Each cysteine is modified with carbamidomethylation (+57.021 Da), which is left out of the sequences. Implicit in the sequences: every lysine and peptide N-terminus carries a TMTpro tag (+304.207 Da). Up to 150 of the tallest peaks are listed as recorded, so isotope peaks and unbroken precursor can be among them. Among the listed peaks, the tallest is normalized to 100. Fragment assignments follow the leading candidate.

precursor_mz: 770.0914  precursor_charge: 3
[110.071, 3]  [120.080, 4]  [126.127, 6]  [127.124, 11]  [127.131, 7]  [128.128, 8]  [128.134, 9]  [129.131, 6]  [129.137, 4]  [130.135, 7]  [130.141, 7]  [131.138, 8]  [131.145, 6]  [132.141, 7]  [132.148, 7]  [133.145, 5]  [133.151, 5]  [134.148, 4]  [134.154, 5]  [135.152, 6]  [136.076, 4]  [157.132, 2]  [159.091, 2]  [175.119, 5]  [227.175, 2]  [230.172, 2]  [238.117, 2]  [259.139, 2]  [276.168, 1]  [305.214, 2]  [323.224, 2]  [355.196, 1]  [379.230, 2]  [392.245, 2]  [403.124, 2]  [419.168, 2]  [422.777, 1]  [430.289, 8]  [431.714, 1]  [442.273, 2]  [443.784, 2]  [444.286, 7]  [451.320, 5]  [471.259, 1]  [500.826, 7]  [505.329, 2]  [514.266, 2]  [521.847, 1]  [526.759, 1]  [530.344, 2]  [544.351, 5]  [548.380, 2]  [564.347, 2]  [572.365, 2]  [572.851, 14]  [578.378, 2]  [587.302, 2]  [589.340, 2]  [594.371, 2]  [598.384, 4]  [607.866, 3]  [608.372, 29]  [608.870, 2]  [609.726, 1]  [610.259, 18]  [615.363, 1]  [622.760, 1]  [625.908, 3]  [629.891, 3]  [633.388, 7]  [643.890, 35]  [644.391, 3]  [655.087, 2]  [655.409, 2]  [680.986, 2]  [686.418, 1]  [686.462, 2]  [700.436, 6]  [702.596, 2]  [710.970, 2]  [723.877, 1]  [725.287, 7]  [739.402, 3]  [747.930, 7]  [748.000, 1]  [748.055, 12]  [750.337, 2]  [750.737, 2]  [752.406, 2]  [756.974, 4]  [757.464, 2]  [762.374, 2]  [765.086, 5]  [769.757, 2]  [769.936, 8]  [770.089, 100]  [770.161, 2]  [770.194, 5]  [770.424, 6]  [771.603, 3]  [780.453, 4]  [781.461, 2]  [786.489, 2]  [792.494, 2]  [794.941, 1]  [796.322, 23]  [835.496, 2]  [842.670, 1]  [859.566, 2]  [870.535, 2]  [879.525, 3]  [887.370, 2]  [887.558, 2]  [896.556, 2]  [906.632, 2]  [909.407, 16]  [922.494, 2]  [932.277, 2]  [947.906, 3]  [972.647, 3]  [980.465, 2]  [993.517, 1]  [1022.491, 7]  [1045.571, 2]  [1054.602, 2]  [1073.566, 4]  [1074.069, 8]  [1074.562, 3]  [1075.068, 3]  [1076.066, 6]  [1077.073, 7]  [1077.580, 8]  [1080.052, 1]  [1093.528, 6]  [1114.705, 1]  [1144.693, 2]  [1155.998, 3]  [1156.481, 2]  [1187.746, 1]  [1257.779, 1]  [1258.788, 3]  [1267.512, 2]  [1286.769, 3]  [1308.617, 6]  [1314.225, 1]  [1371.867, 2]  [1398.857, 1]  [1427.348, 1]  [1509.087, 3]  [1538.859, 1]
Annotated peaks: 175.119 y_1+ +R, 276.168 y_2+ +T, 610.259 y_5+ +SSC, 725.287 y_6+ +D, 796.322 y_7+ +A, 909.407 y_8+ +L, 1022.491 y_9+ +L, 1093.528 y_10+ +A, 1308.617 y_13+ +SGA, 887.558 b_5+, 444.286 b_5++, 500.826 b_6++ +I, 1144.693 b_8+ +SG, 572.851 b_8++, 608.372 b_9++ +A, 1286.769 b_10+ +A, 643.890 b_10++, 700.436 b_11++ +L, 756.974 b_12++ +L, 792.494 b_13++ +A, 259.139 y_2-NH3+, 419.168 y_3-NH3+, 686.418 b_3-NH3+, 379.230 b_4-NH3++, 870.535 b_5-NH3+, 859.566 a_5+, 770.089 precursor+++, 227.175 int II, 305.214 whole tag, 126.127 tag reporter, 127.124 tag reporter, 127.131 tag reporter, 128.128 tag reporter, 128.134 tag reporter, 129.131 tag reporter, 129.137 tag reporter, 130.135 tag reporter, 130.141 tag reporter, 131.138 tag reporter, 131.145 tag reporter, 132.141 tag reporter, 132.148 tag reporter, 133.145 tag reporter, 133.151 tag reporter, 134.148 tag reporter, 134.154 tag reporter, 135.152 tag reporter, 608.870 b_9++ iso1, 644.391 b_10++ iso1, 770.424 precursor+++ iso1
Shortlist: {"RLEAIISGAALLADSSCTR": 0.99}
Modified residues: only the fixed ones; Elemental formula: C91[13C]7H171N27[15N]2O32S; Monoisotopic mass: 2307.2541 Da; Error: -0.8 ppm; Matched intensity: 63%; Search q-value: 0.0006; Protein match: Catenin alpha-3 (CTNNA3, Q9UI47); Position in protein: 303-321; Taxon: Homo sapiens; Neutral mass: 2307.252 Da

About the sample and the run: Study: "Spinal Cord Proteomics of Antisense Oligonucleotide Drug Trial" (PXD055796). Organism of origin: Homo sapiens. The digest was prepared with trypsin. Acquisition details: instrument Orbitrap Astral, fragmentation HCD.